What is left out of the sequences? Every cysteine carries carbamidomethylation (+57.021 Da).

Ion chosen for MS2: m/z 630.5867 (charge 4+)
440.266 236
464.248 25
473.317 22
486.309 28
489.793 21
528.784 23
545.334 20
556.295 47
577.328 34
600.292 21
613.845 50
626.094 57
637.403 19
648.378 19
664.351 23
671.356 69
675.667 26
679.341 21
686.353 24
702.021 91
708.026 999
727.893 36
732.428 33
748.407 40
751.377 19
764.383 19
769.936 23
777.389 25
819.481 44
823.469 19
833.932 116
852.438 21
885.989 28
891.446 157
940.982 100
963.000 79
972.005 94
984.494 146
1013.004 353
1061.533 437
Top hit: KVGLPGSVDIVRTDTETSSHPAPR
Assignment confidence: secure
Molecular formula: C107H179N33O37
Theoretical neutral mass: 2518.3140 Da
Backbone bonds with an ion: 13 of 23
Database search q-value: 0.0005
Fragment ions:
y4: 440.266
y5: 577.328
y6: 664.351
y7: 751.377
y8: 852.438
y14^2+: 777.389
y15^2+: 833.932
y15^3+: 556.295
y16^2+: 891.446
y17^2+: 940.982
y18^2+: 984.494
y19^2+: 1013.004
y19^3+: 675.667
y20^2+: 1061.533
y20^3+: 708.026
b15^2+: 769.936
b19^2+: 972.005
b19-H2O^2+: 963.000
p-H2O^4+: 626.094

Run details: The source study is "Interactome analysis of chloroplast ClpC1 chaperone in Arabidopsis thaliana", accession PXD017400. Species: Arabidopsis thaliana. Digestion enzyme: trypsin. MS used: Q Exactive.